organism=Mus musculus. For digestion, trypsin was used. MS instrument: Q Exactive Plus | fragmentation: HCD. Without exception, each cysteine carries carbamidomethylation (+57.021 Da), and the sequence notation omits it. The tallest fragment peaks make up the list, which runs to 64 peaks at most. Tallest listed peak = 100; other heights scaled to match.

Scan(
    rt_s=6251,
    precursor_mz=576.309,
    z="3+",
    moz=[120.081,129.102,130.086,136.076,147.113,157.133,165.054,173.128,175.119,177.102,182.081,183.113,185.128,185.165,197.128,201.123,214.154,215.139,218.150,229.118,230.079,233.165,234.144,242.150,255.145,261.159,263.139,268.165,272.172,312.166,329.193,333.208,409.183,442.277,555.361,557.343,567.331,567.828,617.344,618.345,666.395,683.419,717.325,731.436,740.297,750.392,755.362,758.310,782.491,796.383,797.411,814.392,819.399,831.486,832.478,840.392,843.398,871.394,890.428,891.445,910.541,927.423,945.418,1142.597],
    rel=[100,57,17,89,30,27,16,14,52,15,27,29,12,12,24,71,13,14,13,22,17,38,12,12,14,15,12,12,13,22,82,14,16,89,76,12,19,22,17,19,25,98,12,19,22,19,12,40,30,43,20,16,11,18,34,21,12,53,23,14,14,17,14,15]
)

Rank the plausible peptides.
EVLDKNDMVQLLGPR
Confidence in the match: near certain

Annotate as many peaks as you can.
| m/z | ion |
|---|---|
| 175.12 | y1 |
| 201.12 | a2 |
| 229.12 | b2 |
| 255.15 | y2-17 |
| 268.17 | int LGP |
| 272.17 | y2 |
| 312.17 | y3-17 |
| 329.19 | y3 |
| 442.28 | y4 |
| 555.36 | y5 |
| 666.40 | y6-17 |
| 683.42 | y6 |
| 782.49 | y7 |
| 796.38 | b7-18 |
| 814.39 | b7 |
| 927.42 | b8-18 |
| 1142.60 | y10 |

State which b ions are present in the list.
b2 and b7.

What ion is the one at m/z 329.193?
m/z 329.193 corresponds to y3, i.e. the last 3 residues (GPR), charge 1+.